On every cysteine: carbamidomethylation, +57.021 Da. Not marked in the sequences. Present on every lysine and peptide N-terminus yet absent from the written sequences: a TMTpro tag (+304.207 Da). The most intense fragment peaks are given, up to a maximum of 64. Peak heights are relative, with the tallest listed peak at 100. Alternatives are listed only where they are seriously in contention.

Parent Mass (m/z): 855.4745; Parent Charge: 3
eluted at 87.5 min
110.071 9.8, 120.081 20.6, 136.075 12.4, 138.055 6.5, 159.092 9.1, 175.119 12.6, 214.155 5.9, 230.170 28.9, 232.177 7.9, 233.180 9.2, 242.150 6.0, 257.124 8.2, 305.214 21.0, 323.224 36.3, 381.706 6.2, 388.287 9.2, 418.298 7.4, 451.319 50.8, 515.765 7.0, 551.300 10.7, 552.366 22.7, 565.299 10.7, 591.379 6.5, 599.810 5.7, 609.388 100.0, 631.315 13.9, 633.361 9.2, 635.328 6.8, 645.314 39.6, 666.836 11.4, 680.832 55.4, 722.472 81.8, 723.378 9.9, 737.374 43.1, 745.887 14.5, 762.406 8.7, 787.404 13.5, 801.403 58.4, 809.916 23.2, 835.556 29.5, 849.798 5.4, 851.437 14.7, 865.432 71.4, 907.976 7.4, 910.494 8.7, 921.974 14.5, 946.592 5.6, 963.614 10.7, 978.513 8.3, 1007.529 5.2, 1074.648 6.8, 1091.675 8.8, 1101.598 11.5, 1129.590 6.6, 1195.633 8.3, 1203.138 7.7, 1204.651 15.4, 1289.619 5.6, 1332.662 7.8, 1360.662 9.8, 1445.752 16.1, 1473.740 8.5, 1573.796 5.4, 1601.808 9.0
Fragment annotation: 214.155: int(LQ-CO); 242.150: int(LQ); 257.124: int(QQ); 305.214: whole tag; 381.706: b4++; 451.319: y1; 515.765: b7++; 552.366: y2; 565.299: b8++; 591.379: y3-H2O; 609.388: y3; 633.361: b3; 645.314: b9++; 680.832: b10++; 722.472: y4; 737.374: b11++; 762.406: b4; 801.403: b12++; 835.556: y5; 849.798: precursor-NH3+++; 865.432: b13++; 921.974: b14++; 946.592: y6-NH3; 963.614: y6; 978.513: b15++; 1074.648: y7-NH3; 1091.675: y7; 1101.598: a8; 1129.590: b8; 1289.619: b9; 1332.662: a10; 1360.662: b10; 1445.752: a11; 1473.740: b11; 1573.796: a12; 1601.808: b12
Likeliest peptide: GRDQ[Deamidated]GPNVCALQQILGTK [confident, 98%]
Molecular formula: C97[13C]14H188N28[15N]4O34S; Matched intensity: 69%; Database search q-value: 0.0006; Taxon: Homo sapiens; Observed mass: 2563.402 Da

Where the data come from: Taxonomy: Homo sapiens. Protease used: trypsin. Note that the data were acquired on Orbitrap Exploris 480 with HCD fragmentation.